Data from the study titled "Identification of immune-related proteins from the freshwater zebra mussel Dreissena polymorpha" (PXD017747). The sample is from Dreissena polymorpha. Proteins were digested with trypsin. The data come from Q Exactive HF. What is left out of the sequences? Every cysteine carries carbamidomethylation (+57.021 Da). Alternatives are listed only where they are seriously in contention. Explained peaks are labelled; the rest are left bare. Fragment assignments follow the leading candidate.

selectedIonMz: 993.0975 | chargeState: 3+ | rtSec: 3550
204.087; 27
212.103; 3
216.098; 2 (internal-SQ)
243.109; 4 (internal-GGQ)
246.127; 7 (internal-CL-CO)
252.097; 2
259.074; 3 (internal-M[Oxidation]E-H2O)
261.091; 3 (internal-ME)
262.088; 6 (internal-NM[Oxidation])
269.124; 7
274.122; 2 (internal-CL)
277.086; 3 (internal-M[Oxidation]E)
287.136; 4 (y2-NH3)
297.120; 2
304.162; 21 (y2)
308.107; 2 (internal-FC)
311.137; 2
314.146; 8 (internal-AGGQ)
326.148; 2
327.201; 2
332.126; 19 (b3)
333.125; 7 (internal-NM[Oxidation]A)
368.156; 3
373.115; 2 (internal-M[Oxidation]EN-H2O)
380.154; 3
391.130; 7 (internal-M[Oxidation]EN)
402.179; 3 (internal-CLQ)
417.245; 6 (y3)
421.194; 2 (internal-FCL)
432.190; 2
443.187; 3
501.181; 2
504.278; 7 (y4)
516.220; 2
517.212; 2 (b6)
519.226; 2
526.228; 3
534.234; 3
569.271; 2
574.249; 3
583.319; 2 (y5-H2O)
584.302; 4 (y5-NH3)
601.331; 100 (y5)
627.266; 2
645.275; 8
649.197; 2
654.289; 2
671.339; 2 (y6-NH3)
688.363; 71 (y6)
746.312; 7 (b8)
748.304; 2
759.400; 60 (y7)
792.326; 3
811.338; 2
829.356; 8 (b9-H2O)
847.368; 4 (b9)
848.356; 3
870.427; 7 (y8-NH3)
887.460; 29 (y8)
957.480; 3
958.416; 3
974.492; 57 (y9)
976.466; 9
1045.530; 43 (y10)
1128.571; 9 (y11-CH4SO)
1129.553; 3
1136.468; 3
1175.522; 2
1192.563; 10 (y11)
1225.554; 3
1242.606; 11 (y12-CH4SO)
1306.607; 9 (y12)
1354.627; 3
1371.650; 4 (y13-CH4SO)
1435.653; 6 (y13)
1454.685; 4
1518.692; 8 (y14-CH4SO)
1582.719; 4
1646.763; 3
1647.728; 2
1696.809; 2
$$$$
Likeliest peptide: AMEAGGQTTFCLQM[Oxidation]ENM[Oxidation]ASQASPSIER
ID confidence: 0.99
PTMs: oxidation on M14 and oxidation on M17
Calculated monoisotopic mass: 2976.2722 Da
Error: -0.5 ppm
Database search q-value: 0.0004
From protein: Uncharacterized protein (DPMN_108185, A0A9D4K8L4)
Location: 4-30
Taxon: Dreissena polymorpha
Order not shown by the fragments: A1-E3, A4-G6, Q7-T8, F10-M14, E26-R27